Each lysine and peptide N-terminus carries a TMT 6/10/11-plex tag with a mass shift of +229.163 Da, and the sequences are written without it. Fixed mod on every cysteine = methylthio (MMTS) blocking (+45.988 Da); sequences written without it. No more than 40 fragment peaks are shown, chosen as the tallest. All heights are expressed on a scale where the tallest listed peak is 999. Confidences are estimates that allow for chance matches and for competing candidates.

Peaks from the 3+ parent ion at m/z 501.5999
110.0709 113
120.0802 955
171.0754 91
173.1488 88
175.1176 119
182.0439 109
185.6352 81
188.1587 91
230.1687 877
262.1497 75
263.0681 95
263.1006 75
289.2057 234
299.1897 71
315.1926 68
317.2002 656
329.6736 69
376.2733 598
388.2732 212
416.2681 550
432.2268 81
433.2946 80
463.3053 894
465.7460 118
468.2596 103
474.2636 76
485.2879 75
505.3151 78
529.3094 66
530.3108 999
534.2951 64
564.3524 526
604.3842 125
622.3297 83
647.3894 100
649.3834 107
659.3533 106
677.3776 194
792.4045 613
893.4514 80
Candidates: {"SVNFDM(ox)TSK": "very strong"}
Monoisotopic mass: 1501.7852 Da; Mass error: -4.9 ppm; Bond coverage: 8 of 8; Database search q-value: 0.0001; Neutral mass: 1501.778 Da
Fragment assignments:
530.3108  b3
120.0802  Imm-F
463.3053  y2
230.1687  cleaved tag
317.2002  b1
792.4045  b5
376.2733  y1
416.2681  b2
564.3524  y3
289.2057  a1
388.2732  a2
677.3776  b4
649.3834  a4
647.3894  y4-64
263.0681  internal DM(ox)
263.1006  internal FD

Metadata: Species in the dataset: Mus musculus and Rattus norvegicus. Enzymatic digestion was performed using trypsin. Mass spectrometer used: Q Exactive HF.